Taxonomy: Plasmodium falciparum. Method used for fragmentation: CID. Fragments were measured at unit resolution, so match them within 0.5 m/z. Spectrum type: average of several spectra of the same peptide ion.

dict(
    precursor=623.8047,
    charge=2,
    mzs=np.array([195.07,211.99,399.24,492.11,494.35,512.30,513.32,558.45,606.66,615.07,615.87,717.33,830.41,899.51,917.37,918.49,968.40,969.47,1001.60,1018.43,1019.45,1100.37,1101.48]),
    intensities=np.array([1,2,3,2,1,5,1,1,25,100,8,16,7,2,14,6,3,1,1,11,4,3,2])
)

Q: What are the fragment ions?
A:
- 717.33: y(6)+
- 830.41: y(7)+
- 917.37: y(8)+
- 1018.43: y(9)+
- 1100.37: b(10)+
- 211.99: b(2)-NH3+
- 399.24: b(4)-H2O+
- 512.30: b(5)-H2O+
- 968.40: b(9)-NH3+
- 615.07: precursor-H2O++
- 513.32: b(5)-H2O+ iso1
- 918.49: y(8)+ iso1
- 969.47: b(9)-NH3+ iso1
- 1019.45: y(9)+ iso1
- 1101.48: b(10)+ iso1

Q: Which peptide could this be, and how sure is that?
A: NNTSINNNIDK - near certain

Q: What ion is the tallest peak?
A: The identity of the m/z 615.07 peak is precursor-H2O++: the whole peptide after loss of water.

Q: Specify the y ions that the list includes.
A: y6, y7, y8 and y9.